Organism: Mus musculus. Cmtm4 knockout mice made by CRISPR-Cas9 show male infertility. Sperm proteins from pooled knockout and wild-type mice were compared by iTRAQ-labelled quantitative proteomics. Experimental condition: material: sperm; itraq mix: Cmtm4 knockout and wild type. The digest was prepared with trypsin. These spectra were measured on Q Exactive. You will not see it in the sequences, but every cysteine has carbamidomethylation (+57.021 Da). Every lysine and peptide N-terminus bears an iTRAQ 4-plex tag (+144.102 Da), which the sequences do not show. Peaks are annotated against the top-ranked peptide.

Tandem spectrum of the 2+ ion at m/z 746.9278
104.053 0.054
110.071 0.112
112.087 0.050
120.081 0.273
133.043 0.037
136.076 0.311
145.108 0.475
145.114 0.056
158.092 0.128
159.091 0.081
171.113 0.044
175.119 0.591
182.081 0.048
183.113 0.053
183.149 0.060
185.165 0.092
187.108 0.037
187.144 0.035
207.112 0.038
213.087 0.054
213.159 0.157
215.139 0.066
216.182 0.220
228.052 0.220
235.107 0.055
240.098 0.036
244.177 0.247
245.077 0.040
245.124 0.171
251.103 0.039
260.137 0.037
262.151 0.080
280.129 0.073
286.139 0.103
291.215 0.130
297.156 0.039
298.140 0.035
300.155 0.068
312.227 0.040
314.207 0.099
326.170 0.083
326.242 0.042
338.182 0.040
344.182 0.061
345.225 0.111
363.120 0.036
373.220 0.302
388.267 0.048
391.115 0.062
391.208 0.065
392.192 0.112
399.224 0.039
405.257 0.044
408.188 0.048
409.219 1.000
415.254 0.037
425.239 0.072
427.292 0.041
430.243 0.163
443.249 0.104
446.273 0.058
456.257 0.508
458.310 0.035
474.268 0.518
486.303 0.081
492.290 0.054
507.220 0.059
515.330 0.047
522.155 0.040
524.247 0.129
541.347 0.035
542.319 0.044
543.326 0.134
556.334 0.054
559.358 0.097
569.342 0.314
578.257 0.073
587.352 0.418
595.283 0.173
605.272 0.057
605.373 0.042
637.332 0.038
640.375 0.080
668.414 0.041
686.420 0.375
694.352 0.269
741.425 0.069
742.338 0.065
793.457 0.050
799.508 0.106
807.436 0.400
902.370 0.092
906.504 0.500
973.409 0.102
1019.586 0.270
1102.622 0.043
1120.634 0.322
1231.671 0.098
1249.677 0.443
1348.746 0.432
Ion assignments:
* 175.119 = y1
* 262.151 = y2
* 409.219 = y3
* 524.247 = y4
* 595.283 = y5
* 694.352 = y6
* 807.436 = y7
* 906.504 = y8
* 1019.586 = y9
* 1120.634 = y10
* 1249.677 = y11
* 244.177 = b1
* 373.220 = b2
* 474.268 = b3
* 587.352 = b4
* 686.420 = b5
* 799.508 = b6
* 158.092 = y1-NH3
* 245.124 = y2-NH3
* 391.208 = y3-H2O
* 392.192 = y3-NH3
* 507.220 = y4-NH3
* 578.257 = y5-NH3
* 1102.622 = y10-H2O
* 1231.671 = y11-H2O
* 456.257 = b3-H2O
* 569.342 = b4-H2O
* 668.414 = b5-H2O
* 216.182 = a1
* 345.225 = a2
* 446.273 = a3
* 559.358 = a4
* 171.113 = int. VA
* 185.165 = int. LV-CO
* 187.144 = int. TL-CO
* 207.112 = int. FS-CO
* 213.159 = int. LV
* 215.139 = int. TL
* 235.107 = int. FS
* 286.139 = int. VAD
* 312.227 = int. VLV
* 314.207 = int. TLV
* 326.170 = int. ETL-H2O
* 326.242 = int. LVL
* 344.182 = int. ETL
* 399.224 = int. LVAD
* 427.292 = int. TLVL
* 443.249 = int. ETLV
* 112.087 = Imm-R-NH3
* 120.081 = Imm-F
* 145.108 = cleaved tag
First choice: VETLVLVADFSR
Est. probability: 99%
Close rivals: none
Modified residues: only the fixed ones
Formula: C65[13C]3H113N16[15N]O20
Precursor mass error: -0.6 ppm
Bonds covered: 11 of 11
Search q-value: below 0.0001
Species: Mus musculus
Order not fixed by the main ion series: none